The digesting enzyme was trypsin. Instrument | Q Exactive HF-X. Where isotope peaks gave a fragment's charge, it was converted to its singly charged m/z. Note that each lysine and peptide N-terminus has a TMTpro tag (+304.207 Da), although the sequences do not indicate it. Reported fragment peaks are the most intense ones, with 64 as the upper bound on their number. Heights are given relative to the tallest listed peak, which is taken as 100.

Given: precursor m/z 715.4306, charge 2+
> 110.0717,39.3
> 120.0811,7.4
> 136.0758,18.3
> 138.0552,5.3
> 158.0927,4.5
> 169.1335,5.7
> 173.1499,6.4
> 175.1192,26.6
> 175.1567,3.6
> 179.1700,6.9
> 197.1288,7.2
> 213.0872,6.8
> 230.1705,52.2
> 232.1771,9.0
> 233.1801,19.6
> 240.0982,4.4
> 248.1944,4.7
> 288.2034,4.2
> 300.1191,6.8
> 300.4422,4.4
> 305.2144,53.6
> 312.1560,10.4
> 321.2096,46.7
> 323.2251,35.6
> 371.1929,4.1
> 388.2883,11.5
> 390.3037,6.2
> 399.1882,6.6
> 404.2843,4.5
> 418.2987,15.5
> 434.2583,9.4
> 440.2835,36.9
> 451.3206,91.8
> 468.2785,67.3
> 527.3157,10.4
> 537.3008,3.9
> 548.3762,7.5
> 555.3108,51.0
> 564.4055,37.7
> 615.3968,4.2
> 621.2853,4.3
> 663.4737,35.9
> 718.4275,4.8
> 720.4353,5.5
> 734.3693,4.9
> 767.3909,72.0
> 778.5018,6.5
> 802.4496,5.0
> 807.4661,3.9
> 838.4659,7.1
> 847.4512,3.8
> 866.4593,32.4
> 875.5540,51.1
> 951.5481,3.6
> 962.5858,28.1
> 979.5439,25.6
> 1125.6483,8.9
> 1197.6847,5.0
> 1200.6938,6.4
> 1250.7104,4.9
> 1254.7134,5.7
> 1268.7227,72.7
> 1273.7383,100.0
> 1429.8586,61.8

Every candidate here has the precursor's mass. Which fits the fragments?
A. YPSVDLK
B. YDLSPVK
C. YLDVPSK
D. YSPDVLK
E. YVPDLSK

Best fit: D

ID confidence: 99%
Peak assignments: 451.3206 (y1) | 767.3909 (b4) | 468.2785 (b1) | 1429.8586 (prec) | 305.2144 (tag ion) | 875.5540 (y5) | 555.3108 (b2) | 564.4055 (y2) | 440.2835 (a1) | 663.4737 (y3) | 866.4593 (b5) | 962.5858 (y6) | 979.5439 (b6) | 136.0758 (Y immonium) | 527.3157 (a2) | 312.1560 (internal PDV) | 838.4659 (a5) | 213.0872 (internal PD) | 300.1191 (internal SPD) | 399.1882 (internal SPDV) | 778.5018 (y4) | 537.3008 (b2-H2O) | 951.5481 (a6)